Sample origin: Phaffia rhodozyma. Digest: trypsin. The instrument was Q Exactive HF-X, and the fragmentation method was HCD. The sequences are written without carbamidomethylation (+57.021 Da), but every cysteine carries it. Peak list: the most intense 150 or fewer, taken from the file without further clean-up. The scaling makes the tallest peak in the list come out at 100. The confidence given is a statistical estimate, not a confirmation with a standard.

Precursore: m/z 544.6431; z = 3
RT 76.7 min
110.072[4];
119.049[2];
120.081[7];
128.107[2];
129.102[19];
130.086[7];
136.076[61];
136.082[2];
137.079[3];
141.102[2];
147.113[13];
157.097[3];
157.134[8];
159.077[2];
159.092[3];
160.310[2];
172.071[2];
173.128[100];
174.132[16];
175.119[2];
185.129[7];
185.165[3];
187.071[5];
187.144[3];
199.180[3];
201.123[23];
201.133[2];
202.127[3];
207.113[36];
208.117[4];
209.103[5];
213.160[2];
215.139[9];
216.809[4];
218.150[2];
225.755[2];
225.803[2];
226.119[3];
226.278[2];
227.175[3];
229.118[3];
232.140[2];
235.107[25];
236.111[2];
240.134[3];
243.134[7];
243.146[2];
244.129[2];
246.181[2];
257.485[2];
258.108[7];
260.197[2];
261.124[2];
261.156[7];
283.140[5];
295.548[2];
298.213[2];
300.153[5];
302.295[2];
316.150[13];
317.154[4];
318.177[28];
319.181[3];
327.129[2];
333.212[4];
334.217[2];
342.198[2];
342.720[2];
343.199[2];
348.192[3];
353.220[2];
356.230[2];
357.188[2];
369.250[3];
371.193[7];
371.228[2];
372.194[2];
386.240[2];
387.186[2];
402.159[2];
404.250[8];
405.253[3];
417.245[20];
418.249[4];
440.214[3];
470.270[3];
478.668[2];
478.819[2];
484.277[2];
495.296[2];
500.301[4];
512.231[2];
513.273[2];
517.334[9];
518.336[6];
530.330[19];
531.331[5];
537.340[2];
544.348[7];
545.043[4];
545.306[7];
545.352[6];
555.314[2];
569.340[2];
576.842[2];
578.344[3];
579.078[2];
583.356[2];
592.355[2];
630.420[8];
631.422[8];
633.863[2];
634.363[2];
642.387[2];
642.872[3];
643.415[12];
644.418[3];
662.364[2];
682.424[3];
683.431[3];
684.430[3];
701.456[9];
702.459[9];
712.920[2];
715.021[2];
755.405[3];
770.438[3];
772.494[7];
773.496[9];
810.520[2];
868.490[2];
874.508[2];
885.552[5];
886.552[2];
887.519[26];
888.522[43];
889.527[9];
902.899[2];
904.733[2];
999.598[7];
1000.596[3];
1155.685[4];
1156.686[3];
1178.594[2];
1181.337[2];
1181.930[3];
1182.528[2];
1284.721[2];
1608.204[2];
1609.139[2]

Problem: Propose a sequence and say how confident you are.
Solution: YAIEGVNK(gg)LLVGNK, probability 0.99

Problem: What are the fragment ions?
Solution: 129.10 [y1-H2O] | 130.09 [y1-NH3] | 136.08 [imm Y] | 137.08 [imm Y M+1] | 147.11 [y1] | 207.11 [a2] | 208.12 [a2 M+1] | 235.11 [b2] | 236.11 [b2 M+1] | 243.15 [y2-H2O] | 244.13 [y2-NH3] | 261.16 [y2] | 300.15 [IEG internal] | 318.18 [y3] | 319.18 [y3 M+1] | 348.19 [b3] | 371.19 [AIEG internal] | 372.19 [AIEG internal M+1] | 417.25 [y4] | 418.25 [y4 M+1] | 470.27 [NK(gg)L internal] | 500.30 [y8 2+] | 530.33 [y5] | 531.33 [y5 M+1] | 569.34 [VNK(gg)L internal] | 578.34 [y10 2+] | 583.36 [NK(gg)LL internal] | 633.86 [y11-H2O 2+] | 634.36 [y11-H2O 2+ M+1] | 642.87 [y11 2+] | 643.42 [y6] | 644.42 [y6 M+1] | 885.55 [y7] | 886.55 [y7 M+1] | 999.60 [y8] | 1000.60 [y8 M+1] | 1155.69 [y10] | 1156.69 [y10 M+1] | 1284.72 [y11]